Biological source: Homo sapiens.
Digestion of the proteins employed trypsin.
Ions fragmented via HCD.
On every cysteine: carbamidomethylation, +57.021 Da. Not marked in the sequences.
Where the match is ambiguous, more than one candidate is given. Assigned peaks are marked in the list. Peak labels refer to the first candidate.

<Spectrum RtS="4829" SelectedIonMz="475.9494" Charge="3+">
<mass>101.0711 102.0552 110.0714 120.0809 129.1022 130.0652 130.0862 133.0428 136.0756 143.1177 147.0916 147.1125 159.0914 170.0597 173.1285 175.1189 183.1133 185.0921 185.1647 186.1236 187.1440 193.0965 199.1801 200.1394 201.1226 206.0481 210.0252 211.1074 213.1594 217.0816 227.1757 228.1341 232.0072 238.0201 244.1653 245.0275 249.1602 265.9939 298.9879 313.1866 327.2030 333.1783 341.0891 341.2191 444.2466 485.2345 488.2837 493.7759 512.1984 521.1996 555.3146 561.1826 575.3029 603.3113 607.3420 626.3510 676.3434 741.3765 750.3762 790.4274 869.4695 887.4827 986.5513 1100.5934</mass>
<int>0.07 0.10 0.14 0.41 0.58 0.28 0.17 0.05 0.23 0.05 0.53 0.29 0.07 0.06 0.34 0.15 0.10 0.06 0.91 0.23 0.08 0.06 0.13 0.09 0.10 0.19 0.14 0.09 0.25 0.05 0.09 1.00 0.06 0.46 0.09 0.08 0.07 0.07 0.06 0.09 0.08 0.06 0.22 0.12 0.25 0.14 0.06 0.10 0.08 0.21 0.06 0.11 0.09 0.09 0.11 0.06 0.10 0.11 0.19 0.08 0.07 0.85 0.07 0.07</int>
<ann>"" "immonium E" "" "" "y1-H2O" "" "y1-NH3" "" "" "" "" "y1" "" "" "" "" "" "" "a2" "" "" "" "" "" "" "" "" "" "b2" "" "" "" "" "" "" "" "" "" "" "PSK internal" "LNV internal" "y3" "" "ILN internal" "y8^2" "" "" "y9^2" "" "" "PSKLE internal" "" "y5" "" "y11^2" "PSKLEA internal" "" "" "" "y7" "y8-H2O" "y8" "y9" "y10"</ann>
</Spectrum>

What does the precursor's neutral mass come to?
The neutral mass is 1424.826 Da, from (m/z − 1.00728) × 3.

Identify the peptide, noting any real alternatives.
VILNVPSKLEADK [near certain]

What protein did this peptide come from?
Desmocollin-3 (DSC3, Q14574), residues 35 to 47.